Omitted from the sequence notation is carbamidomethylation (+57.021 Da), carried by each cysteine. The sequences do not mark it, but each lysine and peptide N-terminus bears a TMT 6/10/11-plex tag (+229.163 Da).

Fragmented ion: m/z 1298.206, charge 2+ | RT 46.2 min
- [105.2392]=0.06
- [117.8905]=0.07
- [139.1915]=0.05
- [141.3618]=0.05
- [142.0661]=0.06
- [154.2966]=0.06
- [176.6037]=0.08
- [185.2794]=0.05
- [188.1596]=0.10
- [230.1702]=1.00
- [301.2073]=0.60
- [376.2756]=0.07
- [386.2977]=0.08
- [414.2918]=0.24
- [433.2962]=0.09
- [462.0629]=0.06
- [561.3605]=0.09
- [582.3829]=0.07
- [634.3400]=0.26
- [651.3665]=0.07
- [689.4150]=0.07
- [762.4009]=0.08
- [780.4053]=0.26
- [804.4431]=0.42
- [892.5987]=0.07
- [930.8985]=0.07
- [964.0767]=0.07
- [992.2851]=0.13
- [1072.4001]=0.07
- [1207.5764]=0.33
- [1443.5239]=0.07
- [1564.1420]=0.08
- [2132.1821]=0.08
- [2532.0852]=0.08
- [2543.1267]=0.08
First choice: ALFQDVQKPSQDEW(diox)GK
Probability correct: 90%
Formula: C108[13C]12H186N25[15N]3O35 | Theoretical neutral mass: 2594.3949 Da
Fragment annotation:
- [105.2392]=0.06 (unassigned)
- [117.8905]=0.07 (unassigned)
- [139.1915]=0.05 (unassigned)
- [141.3618]=0.05 (unassigned)
- [142.0661]=0.06 (unassigned)
- [154.2966]=0.06 (unassigned)
- [176.6037]=0.08 (unassigned)
- [185.2794]=0.05 (unassigned)
- [188.1596]=0.10 (unassigned)
- [230.1702]=1.00 (cleaved tag)
- [301.2073]=0.60 (b1)
- [376.2756]=0.07 (y1)
- [386.2977]=0.08 (a2)
- [414.2918]=0.24 (b2)
- [433.2962]=0.09 (y2)
- [462.0629]=0.06 (unassigned)
- [561.3605]=0.09 (b3)
- [582.3829]=0.07 (unassigned)
- [634.3400]=0.26 (y3-17)
- [651.3665]=0.07 (y3)
- [689.4150]=0.07 (b4)
- [762.4009]=0.08 (y4-18)
- [780.4053]=0.26 (y4)
- [804.4431]=0.42 (b5)
- [892.5987]=0.07 (unassigned)
- [930.8985]=0.07 (unassigned)
- [964.0767]=0.07 (unassigned)
- [992.2851]=0.13 (unassigned)
- [1072.4001]=0.07 (unassigned)
- [1207.5764]=0.33 (y8)
- [1443.5239]=0.07 (unassigned)
- [1564.1420]=0.08 (unassigned)
- [2132.1821]=0.08 (unassigned)
- [2532.0852]=0.08 (unassigned)
- [2543.1267]=0.08 (unassigned)

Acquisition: The sample originates from Mus musculus. Sample details: strain: C57BL/6 background; material: tibialis anterior muscle; health: mixed: healthy and Duchenne muscular dystrophy models; multiplexed genotypes: wild type, mdx, mdx52 (3 mice each); fraction: IEF fraction 55. Enzyme: trypsin. The spectra come from Q Exactive, and fragmentation was by HCD.